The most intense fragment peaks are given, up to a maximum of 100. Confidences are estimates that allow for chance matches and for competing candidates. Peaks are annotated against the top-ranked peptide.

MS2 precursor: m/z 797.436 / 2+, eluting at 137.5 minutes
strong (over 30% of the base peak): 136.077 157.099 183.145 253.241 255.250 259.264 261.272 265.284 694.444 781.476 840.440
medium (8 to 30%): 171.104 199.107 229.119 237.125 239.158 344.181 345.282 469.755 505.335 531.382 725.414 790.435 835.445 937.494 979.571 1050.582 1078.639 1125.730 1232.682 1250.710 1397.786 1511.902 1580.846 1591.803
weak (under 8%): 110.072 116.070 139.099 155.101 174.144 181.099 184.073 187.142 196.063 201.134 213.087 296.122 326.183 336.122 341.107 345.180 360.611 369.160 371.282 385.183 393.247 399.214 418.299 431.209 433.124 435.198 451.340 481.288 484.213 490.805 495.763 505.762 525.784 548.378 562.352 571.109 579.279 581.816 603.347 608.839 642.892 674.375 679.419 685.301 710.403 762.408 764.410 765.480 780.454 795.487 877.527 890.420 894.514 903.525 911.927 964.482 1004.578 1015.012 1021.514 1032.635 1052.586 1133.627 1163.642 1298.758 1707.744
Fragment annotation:
344.181  y3
418.299  b1
531.382  b2
694.444  b3
781.476  b4
979.571  b6
1078.639  b7
1250.710  b9
229.119  y2-H2O
1232.682  b9-H2O
136.077  imm. Y
Proposed peptide: [+304.2071]-IIYSPTVGDPID, probability 0.99
PTMs: a TMTpro tag on the N-terminus | Theoretical neutral mass: 1592.8622 Da | Intensity explained: 17% | Bonds covered: 7 of 11 | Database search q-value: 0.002 | Measured neutral mass: 1592.857 Da | Specificity: one end was not made by the enzyme

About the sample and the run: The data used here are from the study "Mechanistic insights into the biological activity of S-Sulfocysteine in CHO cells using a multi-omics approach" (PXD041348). The sample comes from Cricetulus griseus. The sample: run type: fraction series; strain: CHO-K1 GS; material: cells; extract: tryptic peptides, high pH reversed-phase fraction; fraction: fraction 2. The enzyme used for digestion was trypsin. The mass spectrometer was timsTOF Pro.